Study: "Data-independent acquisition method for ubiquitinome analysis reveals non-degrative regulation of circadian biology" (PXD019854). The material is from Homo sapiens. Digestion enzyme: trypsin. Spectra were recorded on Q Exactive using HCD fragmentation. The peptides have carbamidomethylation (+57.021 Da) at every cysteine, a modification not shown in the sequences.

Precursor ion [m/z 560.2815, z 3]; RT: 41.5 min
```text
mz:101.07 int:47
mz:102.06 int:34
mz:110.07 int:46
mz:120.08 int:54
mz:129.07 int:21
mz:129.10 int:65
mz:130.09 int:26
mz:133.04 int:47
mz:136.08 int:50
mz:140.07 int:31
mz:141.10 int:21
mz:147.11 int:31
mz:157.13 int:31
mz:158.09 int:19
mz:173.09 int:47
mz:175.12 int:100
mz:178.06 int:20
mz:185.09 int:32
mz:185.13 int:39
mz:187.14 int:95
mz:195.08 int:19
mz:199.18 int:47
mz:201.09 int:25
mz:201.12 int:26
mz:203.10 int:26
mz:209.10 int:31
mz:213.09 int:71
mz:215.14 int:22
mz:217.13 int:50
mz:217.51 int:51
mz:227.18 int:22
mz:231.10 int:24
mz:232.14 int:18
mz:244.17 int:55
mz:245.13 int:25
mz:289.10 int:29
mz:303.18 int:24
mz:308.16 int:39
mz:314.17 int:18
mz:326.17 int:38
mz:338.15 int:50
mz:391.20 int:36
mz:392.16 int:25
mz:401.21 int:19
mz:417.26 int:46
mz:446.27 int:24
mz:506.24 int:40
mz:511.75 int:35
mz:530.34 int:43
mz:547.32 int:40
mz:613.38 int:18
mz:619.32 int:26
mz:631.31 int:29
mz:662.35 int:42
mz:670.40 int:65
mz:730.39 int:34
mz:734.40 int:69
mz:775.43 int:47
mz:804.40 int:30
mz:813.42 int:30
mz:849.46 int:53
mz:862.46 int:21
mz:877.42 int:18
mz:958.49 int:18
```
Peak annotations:
y(1) +R 175.12
y(2) +K[GG] 417.26
y(3) +I 530.34
y(5) +GM[Oxidation] 734.40
y(6) +Q 862.46
y(7)++ +C 511.75
b(2) +ET 231.10
y(1)-NH3 158.09
y(4)-CH4SO 613.38
y(5)-CH4SO 670.40
y(7)-CH4SO 958.49
b(2)-H2O 213.09
b(3)-H2O 326.17
a(1) 102.06
a(2) 203.10
internal-LAE 314.17
Imm-Q 101.07
Imm-C(cam) 133.04
Potential peptides:
- ETILAECQGM[Oxidation]IK[GG]R 0.99
Calculated mass: 1677.8178 Da; Explained intensity: 31%; Bonds covered: 7 of 12; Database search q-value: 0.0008; Protein: Cullin-5 (CUL5, Q93034); Order taken from the database: E1-T2, I3-E6, G9-M10